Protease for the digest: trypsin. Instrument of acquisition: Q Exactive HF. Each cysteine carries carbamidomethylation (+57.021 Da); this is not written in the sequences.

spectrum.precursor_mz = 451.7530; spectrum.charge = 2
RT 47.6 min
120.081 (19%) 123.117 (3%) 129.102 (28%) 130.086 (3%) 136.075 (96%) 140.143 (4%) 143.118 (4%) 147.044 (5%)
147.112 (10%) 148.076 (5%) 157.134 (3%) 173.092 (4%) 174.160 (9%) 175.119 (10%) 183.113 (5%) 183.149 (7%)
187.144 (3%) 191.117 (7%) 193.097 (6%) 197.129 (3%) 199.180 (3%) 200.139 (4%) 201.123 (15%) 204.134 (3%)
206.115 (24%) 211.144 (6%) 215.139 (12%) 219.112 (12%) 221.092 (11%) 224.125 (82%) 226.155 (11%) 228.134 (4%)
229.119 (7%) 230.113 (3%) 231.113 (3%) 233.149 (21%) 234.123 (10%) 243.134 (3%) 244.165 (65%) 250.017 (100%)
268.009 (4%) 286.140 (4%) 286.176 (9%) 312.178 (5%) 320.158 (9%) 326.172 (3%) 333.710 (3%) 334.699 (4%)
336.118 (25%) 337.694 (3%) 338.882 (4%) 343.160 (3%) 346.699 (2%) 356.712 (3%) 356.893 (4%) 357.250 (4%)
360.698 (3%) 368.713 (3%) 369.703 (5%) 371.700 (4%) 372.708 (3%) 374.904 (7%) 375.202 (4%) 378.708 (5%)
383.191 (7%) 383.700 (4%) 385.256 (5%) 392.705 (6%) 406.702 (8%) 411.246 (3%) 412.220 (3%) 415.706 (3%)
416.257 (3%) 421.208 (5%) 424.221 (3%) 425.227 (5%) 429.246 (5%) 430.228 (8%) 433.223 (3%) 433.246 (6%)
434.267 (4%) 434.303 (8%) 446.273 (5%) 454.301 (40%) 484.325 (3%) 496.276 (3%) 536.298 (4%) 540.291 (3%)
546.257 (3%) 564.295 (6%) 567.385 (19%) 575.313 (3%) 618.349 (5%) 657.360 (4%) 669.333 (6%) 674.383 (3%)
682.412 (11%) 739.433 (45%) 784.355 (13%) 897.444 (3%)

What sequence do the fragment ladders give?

With a charge of 2+, the precursor at m/z 451.7530 amounts to 901.491 Da as a neutral molecule.

Reading the y ions from the C-terminus, with water plus a proton (19.018) as the start:
y1 147.112: +128.094 = K
y2 244.165: +97.053 = P
y3 357.250: +113.085 = L/I
y4 454.301: +97.051 = P
y5 567.385: +113.084 = L/I
y6 682.412: +115.027 = D
y7 739.433: +57.021 = G
Going from the last y ion to the whole peptide (MH+): 163.07 = Y

b ions in order from the N-terminus, measured from a proton (1.007):
b2 221.092: +220.085 = a gap that could be G + Y
b3 336.118: +115.026 = D
b5 546.257: +210.139 = a gap that could be L/I + P
From the last b ion up to MH+ less water: 338.23 = a gap of unknown composition

Calculated mass 901.491 Da; matched peptide YGDIPLPK. The masses do not tell L from I, so that choice is not read from the ladders.

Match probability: 99%
Labelled peaks:
y1-H2O 129.102
y1-NH3 130.086
immonium Y 136.075
y1 147.112
a2 193.097
b2 221.092
y2-H2O 226.155
y2 244.165
internal GDI 286.140
internal DIP 326.172
b3 336.118
y3 357.250
internal GDIP 383.191
y4 454.301
b5 546.257
y5 567.385
y6 682.412
y7 739.433
Likely interfering peptide: LDINIDEEVHR [z=3] - y1 175.119, b2 229.119, y2 312.178, y3 411.246, y4 540.291, y5 669.333, y6 784.355, y7 897.444